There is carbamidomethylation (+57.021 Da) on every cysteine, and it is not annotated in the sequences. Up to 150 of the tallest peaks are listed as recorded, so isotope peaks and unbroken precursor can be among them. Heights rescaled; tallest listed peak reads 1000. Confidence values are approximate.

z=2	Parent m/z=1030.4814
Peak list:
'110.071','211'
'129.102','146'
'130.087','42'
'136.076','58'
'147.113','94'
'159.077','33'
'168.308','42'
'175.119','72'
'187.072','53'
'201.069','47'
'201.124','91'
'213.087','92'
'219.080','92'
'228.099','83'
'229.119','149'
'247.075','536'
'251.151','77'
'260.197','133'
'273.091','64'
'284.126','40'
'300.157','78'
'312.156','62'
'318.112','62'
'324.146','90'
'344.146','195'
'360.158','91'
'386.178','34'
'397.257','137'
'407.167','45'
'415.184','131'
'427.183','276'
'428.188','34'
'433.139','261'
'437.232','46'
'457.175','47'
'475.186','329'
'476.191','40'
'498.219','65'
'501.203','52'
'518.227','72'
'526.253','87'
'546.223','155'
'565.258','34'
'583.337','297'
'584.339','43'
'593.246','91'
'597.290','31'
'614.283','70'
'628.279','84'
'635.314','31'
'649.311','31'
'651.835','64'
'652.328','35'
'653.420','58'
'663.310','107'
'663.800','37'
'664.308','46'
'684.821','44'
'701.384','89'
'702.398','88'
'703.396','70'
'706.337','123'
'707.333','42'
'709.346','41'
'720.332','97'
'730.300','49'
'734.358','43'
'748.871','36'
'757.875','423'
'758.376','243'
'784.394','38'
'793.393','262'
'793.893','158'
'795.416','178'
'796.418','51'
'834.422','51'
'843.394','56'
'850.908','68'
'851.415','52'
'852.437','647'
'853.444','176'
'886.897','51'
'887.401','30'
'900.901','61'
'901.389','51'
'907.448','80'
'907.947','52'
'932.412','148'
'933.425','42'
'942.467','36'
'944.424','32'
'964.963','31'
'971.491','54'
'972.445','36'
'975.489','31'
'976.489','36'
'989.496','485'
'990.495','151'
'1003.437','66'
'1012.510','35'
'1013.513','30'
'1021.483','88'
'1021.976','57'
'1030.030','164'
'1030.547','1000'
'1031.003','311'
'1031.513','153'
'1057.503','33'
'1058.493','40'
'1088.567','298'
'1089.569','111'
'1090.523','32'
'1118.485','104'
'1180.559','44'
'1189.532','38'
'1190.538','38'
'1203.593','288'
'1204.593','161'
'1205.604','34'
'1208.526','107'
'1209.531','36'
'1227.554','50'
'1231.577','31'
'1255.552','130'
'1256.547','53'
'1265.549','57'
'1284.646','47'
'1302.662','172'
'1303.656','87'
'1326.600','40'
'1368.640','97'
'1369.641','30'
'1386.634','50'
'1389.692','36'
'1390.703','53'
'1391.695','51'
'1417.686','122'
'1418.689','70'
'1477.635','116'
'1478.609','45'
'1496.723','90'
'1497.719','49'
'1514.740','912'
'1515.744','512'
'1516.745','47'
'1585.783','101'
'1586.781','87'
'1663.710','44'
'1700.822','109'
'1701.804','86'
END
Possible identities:
1. MDIDAPDVDVHGPDWHLK	very high
Modifications: none
Molecular formula: C91H134N24O29S
Precursor mass error: +0.6 ppm
Backbone bonds with an ion: 16 of 17
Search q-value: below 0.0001
Stretches of unproven order: P13-D14
Fragment annotation:
147.113  y1
260.197  y2
397.257  y3
583.337  y4
795.416  y6
852.437  y7
989.496  y8
1088.567  y9
1203.593  y10
1302.662  y11
651.835  y11++
1417.686  y12
709.346  y12++
1514.740  y13
757.875  y13++
1585.783  y14
793.393  y14++
850.908  y15++
907.448  y16++
964.963  y17++
247.075  b2
360.158  b3
475.186  b4
546.223  b5
1208.526  b11
1265.549  b12
1477.635  b14
1663.710  b15
129.102  y1-H2O
130.087  y1-NH3
834.422  y7-H2O
971.491  y8-H2O
1284.646  y11-H2O
1496.723  y13-H2O
748.871  y13-H2O++
784.394  y14-H2O++
457.175  b4-H2O
219.080  a2
518.227  a5
1021.483  precursor-H2O++
159.077  internal DA-CO
187.072  internal DA
201.124  internal DI-CO
213.087  internal PD
229.119  internal DI
251.151  internal HL
284.126  internal DAP
300.157  internal IDA
312.156  internal PDV
324.146  internal WH
344.146  internal DID
407.167  internal HGPD
415.184  internal DIDA
427.183  internal PDVD
437.232  internal WHL
526.253  internal PDVDV
649.311  internal PDWHL
663.310  internal PDVDVH
110.071  imm. H
428.188  internal PDVD M+1
476.191  b4 M+1
584.339  y4 M+1
664.308  internal PDVDVH M+1
758.376  y13++ M+1
793.893  y14++ M+1
796.418  y6 M+1
851.415  y15++ M+1
853.444  y7 M+1
907.947  y16++ M+1
990.495  y8 M+1
1021.976  precursor-H2O++ M+1
1089.569  y9 M+1
1204.593  y10 M+1
1205.604  y10 M+2
1209.531  b11 M+1
1303.656  y11 M+1
1418.689  y12 M+1
1497.719  y13-H2O M+1
1515.744  y13 M+1
1516.745  y13 M+2
1586.781  y14 M+1

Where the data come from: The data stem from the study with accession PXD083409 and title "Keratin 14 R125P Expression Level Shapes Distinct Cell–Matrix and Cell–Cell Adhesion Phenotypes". The biological source of the sample is Homo sapiens. Conditions of this sample: material: integrin adhesion complexes from keratinocytes; time: 72 h culture; extract: DTBP-crosslinked integrin adhesion complex isolation, in-gel trypsin digestion. The sample was digested using trypsin. Tandem mass spectra were obtained on Q Exactive HF.